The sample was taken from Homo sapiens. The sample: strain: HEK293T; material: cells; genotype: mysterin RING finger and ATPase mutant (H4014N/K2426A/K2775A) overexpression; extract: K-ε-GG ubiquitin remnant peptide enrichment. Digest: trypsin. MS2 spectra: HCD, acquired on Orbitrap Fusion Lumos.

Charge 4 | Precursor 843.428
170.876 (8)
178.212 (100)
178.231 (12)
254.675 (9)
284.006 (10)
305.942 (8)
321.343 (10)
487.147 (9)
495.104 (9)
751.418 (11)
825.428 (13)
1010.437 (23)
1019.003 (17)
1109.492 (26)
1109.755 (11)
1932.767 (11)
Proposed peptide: LLK(gg)DVFRPGDVFFNTGDLLVC(cam)DDQGFLR
How sure: tentative, 60%
Neutral mass: 3369.683 Da
Peak assignments: 751.418 = b12^2; 1010.437 = y8; 1109.492 = y9